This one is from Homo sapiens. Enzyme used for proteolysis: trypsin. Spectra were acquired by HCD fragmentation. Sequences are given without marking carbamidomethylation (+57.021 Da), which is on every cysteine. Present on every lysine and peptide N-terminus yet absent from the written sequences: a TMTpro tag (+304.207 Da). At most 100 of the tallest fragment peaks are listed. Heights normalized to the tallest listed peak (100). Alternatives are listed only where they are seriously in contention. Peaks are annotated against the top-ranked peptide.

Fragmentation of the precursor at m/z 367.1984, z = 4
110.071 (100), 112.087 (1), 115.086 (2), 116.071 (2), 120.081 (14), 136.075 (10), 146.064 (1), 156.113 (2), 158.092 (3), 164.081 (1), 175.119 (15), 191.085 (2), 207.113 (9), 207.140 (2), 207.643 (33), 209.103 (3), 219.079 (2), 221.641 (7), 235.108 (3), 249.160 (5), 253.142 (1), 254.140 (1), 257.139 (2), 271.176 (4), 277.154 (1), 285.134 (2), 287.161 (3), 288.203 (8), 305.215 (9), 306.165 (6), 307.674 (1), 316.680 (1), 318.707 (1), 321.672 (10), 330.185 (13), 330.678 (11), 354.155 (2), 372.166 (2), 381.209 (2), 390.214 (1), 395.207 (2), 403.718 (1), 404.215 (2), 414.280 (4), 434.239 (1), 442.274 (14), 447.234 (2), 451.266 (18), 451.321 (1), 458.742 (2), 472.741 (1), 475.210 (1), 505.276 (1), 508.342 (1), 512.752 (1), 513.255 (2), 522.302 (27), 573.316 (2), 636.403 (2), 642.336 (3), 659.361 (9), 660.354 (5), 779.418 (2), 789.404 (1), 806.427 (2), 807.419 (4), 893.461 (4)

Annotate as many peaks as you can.
175.119	y1 +R
288.203	y2 +I
451.266	y3 +Y
522.302	y4 +A
659.361	y5 +H
330.185	y5^2
806.427	y6 +F
403.718	y6^2
893.461	y7 +S
447.234	y7^2
512.752	y8^2 +M
442.274	b1 +H
221.641	b1^2
573.316	b2 +M
287.161	b2^2
660.354	b3 +S
330.678	b3^2
807.419	b4 +F
404.215	b4^2
472.741	b5^2 +H
158.092	y1-17
271.176	y2-17
434.239	y3-17
505.276	y4-17
253.142	y4-17^2
642.336	b3-18
321.672	b3-18^2
789.404	b4-18
395.207	b4-18^2
414.280	a1
779.418	a4
191.085	internal-MS-28
207.113	internal-SF-28
209.103	internal-HA
219.079	internal-MS
235.108	internal-SF
249.160	internal-YI-28
257.139	internal-FH-28
277.154	internal-YI
285.134	internal-FH
354.155	internal-SFH-18
372.166	internal-SFH
110.071	Imm-H
112.087	Imm-R-17
120.081	Imm-F
136.075	Imm-Y
305.215	cleaved tag

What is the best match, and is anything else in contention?
HMSFHAYIR
How sure: 0.99
Competing matches: -

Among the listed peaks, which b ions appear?
b1, b2, b3, b4 and b5.

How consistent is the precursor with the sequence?
The error is +1.6 ppm, given a calculated m/z of 367.1978.

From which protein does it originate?
Nuclear protein localization protein 4 homolog (NPLOC4, Q8TAT6), residues 161 to 169.